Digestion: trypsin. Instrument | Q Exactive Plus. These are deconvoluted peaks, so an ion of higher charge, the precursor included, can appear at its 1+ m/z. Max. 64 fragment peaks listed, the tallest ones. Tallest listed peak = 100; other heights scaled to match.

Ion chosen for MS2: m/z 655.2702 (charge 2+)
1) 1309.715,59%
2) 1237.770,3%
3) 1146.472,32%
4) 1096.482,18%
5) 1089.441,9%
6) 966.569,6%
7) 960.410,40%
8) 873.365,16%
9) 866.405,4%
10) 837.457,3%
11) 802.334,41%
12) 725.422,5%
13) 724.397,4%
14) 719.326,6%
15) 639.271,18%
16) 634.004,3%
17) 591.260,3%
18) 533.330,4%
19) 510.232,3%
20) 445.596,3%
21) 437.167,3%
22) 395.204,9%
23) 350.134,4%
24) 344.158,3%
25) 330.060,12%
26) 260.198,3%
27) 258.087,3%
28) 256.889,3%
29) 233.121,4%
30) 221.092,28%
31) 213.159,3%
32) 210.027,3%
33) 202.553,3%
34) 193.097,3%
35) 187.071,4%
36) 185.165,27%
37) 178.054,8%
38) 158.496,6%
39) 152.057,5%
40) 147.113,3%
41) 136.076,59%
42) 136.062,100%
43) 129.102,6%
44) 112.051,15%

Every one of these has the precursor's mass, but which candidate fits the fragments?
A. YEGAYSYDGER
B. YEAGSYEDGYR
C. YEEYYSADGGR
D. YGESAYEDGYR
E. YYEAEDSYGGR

D, peptide YGESAYEDGYR.

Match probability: 99%
Marked peaks:
imm. Y	136.076
int. GE	187.071
a2	193.097
b2	221.092
b3	350.134
y3	395.204
b4	437.167
y4	510.232
y5	639.271
y6	802.334
y7	873.365
y8	960.410
y9	1089.441
y10	1146.472